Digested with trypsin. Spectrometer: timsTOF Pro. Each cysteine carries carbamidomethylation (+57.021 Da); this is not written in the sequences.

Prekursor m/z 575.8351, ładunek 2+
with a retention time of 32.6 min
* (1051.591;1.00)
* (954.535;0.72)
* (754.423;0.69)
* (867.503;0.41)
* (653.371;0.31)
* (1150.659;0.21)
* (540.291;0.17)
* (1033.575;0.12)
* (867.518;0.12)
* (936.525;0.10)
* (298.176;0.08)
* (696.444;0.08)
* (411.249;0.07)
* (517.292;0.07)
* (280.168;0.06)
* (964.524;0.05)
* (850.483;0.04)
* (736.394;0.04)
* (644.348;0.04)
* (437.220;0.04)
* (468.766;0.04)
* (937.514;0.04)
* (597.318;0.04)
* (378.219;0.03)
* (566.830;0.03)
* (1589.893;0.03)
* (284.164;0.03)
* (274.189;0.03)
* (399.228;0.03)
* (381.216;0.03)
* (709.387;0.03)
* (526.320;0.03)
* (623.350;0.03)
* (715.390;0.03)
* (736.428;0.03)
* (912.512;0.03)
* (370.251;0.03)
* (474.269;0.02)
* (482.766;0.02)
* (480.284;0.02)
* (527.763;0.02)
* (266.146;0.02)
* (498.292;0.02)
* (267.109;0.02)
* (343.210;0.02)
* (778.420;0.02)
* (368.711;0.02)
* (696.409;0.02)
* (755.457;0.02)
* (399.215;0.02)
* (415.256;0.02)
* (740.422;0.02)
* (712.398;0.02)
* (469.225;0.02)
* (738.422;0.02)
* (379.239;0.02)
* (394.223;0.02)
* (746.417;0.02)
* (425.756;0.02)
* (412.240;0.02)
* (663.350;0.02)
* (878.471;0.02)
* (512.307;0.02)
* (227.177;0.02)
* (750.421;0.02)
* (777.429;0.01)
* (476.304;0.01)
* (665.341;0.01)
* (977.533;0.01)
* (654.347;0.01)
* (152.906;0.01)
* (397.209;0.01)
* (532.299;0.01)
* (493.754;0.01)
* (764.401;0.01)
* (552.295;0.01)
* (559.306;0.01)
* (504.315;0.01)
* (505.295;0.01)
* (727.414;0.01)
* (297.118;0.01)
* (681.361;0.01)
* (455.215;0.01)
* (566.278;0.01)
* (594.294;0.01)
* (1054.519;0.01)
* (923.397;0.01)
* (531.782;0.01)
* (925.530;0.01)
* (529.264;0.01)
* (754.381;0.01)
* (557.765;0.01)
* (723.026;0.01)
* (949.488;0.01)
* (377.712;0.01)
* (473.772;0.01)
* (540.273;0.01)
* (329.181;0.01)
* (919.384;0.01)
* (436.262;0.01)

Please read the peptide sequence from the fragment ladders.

Precursor m/z = 575.8351, charge = 2+, neutral mass = 1149.656 Da.

y ions read from the C-terminal end; the starting point is water plus a proton (19.018):
y2 274.189: +255.171 = a gap that could be R + V
y3 411.249: +137.060 = H
y4 540.291: +129.042 = E
y5 653.371: +113.080 = L/I
y6 754.423: +101.052 = T
y7 867.503: +113.080 = L/I
y8 954.535: +87.032 = S
y9 1051.591: +97.056 = P
Gap between the last y ion and the whole peptide (MH+): 99.07 = V

The b-ion series, read from the N-terminus, with a start of 1.007 (one proton):
b ion 284.164: +283.157 = a gap, not read here
b ion 498.292: +214.128 = a gap that could be L/I + T
b ion 740.422: +242.130 = a gap that could be E + L/I, or K + N
Difference between MH+ less water and the last b ion: 392.23 = a gap, not read here

Result: VPSLTLEH[255.171], incomplete where a mass is shown. Leu and Ile weigh the same, so both are written L.

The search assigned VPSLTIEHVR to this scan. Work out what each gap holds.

VR weighs 255.170, for the gap of 255.171.
Peptide mass: 1149.651 Da (calculated).

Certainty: near certain, 99%
Peaks accounted for:
266.146,b3-H2O+
267.109,internal-EH
274.189,y2+
280.168,internal-PSL-H2O
284.164,b3+
298.176,internal-PSL
368.711,y6-H2O++
377.712,y6++
379.239,b4-H2O+
394.223,y3-NH3+
399.228,internal-PSLT
411.249,y3+
415.256,internal-SLTI
468.766,y8-H2O++
480.284,b5-H2O+
498.292,b5+
512.307,internal-PSLTI
517.292,y9-H2O++
540.291,y4+
566.830,precursor-H2O++
653.371,y5+
740.422,b7+
754.423,y6+
850.483,y7-NH3+
867.503,y7+
936.525,y8-H2O+
937.514,y8-NH3+
954.535,y8+
1033.575,y9-H2O+
1051.591,y9+
1150.659,precursor+